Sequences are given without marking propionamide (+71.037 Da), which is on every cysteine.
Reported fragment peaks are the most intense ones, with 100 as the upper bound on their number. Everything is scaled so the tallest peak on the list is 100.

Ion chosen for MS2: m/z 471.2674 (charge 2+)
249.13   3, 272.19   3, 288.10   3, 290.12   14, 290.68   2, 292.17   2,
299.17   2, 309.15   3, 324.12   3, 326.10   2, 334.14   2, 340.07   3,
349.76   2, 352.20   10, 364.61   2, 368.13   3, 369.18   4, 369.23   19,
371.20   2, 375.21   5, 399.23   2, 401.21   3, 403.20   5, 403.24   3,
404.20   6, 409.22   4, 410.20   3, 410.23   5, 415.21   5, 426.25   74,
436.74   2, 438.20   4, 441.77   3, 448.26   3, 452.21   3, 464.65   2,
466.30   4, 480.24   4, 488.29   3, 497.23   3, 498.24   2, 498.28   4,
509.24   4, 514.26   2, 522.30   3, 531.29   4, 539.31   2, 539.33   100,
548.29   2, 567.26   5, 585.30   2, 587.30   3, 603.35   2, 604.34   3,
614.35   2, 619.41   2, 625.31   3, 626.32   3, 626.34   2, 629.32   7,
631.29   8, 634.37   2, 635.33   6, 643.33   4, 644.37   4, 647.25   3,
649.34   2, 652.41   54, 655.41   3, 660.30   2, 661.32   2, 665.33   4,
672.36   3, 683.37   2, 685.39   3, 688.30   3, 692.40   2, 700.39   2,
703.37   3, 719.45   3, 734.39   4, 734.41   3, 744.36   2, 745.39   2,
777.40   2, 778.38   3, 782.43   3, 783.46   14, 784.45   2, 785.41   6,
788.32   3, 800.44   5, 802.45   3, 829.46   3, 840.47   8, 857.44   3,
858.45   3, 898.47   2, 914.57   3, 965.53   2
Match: TGMIIGPPR (very strong, 99%)
PTMs: none; Bond coverage: 6 of 8; Residues whose order the peaks leave open: P7-R9
Assignments:
  539.33 y5+
  426.25 y4+
  652.41 y6+
  369.23 y3+
  783.46 y7+
  290.12 b3+
  352.20 y3-NH3+
  840.47 y8+
  375.21 a4+
  403.20 b4+
  409.22 y4-NH3+
  522.30 y5-NH3+

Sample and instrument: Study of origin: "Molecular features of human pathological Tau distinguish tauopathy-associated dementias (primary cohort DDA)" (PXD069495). Source species: Homo sapiens. Sample details: material: cerebral cortex; clinical group: Alzheimer disease; extract: sarkosyl-insoluble fraction. Digest: trypsin. Spectrometer: timsTOF Pro.